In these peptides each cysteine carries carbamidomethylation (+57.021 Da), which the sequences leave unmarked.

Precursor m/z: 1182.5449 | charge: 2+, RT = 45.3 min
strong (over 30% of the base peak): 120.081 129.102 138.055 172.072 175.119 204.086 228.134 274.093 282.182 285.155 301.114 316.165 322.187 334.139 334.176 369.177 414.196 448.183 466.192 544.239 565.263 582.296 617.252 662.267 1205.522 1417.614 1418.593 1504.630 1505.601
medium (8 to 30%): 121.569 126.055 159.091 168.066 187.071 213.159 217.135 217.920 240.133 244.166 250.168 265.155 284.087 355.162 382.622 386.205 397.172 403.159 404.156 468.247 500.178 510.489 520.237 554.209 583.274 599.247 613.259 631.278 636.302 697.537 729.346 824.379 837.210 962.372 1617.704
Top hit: LNGEFSVISPDYSMSTNAEFR 99%
Formula: C103H154N26O36S | Calculated mass: 2363.0740 Da | Mass error: +0.5 ppm | Matched intensity: 46% | Bonds covered: 11 of 20 | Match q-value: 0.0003 | Protein match: Apolipoprotein B-100 (LOC106571178, A0A1S3M854) | Residues: 2260-2280 | Protein's organism: Salmo salar | Precursor neutral mass: 2363.075 Da
Interpreted peaks:
imm(F)	120.08
y1	175.12
b2	228.13
b3	285.16
NGE internal	301.11
FSV-H2O internal	316.17
y2	322.19
GEF internal	334.14
FSV internal	334.18
a4	386.21
b4-NH3	397.17
b4	414.20
NGEF internal	448.18
b5-NH3	544.24
b6-NH3	631.28
y5	636.30
b7-H2O	729.35
y7	824.38
y10	1205.52
y12	1417.61
y13	1504.63
y14	1617.70

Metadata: Biological source: Salmo salar. Recorded for this sample: material: blood serum. The proteins were cleaved with trypsin. Instrument used: Q Exactive. Fragmentation used: HCD.